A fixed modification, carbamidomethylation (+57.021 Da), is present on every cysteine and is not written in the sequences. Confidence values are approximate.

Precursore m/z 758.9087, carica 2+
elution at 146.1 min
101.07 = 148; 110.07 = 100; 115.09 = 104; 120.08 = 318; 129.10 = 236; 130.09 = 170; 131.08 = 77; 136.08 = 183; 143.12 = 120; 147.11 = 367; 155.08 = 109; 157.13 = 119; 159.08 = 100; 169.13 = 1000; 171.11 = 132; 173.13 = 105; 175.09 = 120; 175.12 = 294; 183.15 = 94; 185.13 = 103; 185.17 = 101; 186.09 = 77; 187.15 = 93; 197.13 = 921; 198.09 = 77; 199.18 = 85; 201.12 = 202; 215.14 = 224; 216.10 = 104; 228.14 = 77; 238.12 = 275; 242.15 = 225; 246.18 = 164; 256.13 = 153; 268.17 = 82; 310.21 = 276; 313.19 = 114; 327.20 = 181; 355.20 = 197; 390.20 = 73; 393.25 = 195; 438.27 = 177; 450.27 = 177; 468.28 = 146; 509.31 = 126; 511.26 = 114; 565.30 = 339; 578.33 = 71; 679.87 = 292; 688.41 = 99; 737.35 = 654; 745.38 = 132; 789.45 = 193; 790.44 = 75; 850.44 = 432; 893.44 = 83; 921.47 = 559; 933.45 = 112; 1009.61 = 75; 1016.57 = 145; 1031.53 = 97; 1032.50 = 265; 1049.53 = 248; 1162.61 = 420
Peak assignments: 147.11 y1 | 246.18 y2 | 393.25 y3 | 565.30 y5 | 737.35 y7 | 850.44 y8 | 921.47 y9 | 1049.53 y10 | 1162.61 y11 | 679.87 y13^2 | 159.08 b2 | 256.13 b3 | 355.20 b4 | 468.28 b5 | 129.10 y1-H2O | 130.09 y1-NH3 | 1031.53 y10-H2O | 1032.50 y10-NH3 | 238.12 b3-H2O | 450.27 b5-H2O | 578.33 b6-H2O | 131.08 a2 | 228.14 a3 | 327.20 a4 | 143.12 int LG-CO | 157.13 int AL-CO | 169.13 int PV-CO | 171.11 int LG | 185.13 int AL | 197.13 int PV | 242.15 int LQ | 310.21 int PVL | 313.19 int LQA | 438.27 int PVLQ | 509.31 int PVLQA | 101.07 imm Q | 120.08 imm F
Peptide candidates:
- GTPVLQALGDGDFVK: high, 99%
Calculated mass: 1515.7933 Da
Cleavages seen: 11 of 14
Protein: Phosphoenolpyruvate carboxykinase [GTP], mitochondrial (PCK2, Q16822)
Protein positions: 195-209
Order taken from the database: G1-T2, G9-D10, G11-D12

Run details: In terms of species, the sample is from Homo sapiens. Fragmented by HCD.